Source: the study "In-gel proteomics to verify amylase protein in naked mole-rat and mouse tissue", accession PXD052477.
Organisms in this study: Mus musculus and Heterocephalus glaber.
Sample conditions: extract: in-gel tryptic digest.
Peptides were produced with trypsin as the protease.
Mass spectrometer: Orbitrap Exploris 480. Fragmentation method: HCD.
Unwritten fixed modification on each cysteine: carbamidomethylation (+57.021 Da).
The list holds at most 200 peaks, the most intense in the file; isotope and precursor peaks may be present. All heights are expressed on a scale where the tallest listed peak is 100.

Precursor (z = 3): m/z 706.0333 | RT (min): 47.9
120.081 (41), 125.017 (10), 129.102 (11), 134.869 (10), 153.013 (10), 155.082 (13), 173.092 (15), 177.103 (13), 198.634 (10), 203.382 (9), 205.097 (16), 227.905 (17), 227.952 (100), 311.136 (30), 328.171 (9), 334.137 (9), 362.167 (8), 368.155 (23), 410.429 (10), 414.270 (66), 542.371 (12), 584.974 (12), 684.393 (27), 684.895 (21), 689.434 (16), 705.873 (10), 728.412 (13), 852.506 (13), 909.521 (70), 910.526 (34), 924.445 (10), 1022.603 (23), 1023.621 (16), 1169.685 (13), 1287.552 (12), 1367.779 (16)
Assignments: 414.270 = y_4 | 542.371 = y_5 +K | 689.434 = y_6 +F | 852.506 = y_7 +Y | 909.521 = y_8 +G | 1022.603 = y_9 +L | 1169.685 = y_10 +F | 1367.779 = y_12 +PT | 684.393 = y_12^2+ | 129.102 = y_1-H2O | 311.136 = b_3-H2O | 368.155 = b_4-H2O | 173.092 = a_2 | 155.082 = PG internal | 177.103 = GF-CO internal | 205.097 = GF internal | 120.081 = imm. F | 684.895 = y_12^2+ isotope | 910.526 = y_8 isotope
Plausible peptides:
1) EAQGFESPTFLGYFKPGLK (90%)
Modifications: none; Error: +4.9 ppm; Bonds covered: 8 of 18